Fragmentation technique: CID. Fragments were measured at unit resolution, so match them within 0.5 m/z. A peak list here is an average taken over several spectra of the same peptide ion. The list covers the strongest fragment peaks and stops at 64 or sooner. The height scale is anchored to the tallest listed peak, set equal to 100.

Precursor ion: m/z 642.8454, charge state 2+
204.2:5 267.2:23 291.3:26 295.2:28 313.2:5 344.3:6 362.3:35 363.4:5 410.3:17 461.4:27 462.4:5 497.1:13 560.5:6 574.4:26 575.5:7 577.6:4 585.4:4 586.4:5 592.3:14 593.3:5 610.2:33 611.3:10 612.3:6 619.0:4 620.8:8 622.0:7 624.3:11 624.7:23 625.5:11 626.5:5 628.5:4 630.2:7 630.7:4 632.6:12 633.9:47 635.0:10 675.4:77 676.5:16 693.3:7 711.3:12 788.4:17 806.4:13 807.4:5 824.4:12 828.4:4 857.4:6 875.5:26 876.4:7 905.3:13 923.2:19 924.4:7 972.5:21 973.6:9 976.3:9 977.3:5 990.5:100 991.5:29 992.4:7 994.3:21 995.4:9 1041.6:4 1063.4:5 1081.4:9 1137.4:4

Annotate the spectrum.
y2 (204.2), a2 (267.2), y3 (291.3), b2 (295.2), y4-H2O (344.3), y4 (362.3), y4 iso1 (363.4), b3 (410.3), y5 (461.4), y5 iso1 (462.4), b4 (497.1), y6 (574.4), y6 iso1 (575.5), b5-H2O (592.3), b5-H2O iso1 (593.3), b5 (610.2), b5 iso1 (611.3), p-H2O^2 (633.9), y7 (675.4), y7 iso1 (676.5), b6-H2O (693.3), b6 (711.3), y8 (788.4), b7-H2O (806.4), b7-H2O iso1 (807.4), b7 (824.4), y9-H2O (857.4), y9 (875.5), y9 iso1 (876.4), y10-H2O (972.5), y10-H2O iso1 (973.6), y10 (990.5), y10 iso1 (991.5), b9 (994.3), b9 iso1 (995.4), b10-H2O (1063.4), b10 (1081.4)

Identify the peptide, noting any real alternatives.
1. FFDSLTLVASGK (secure)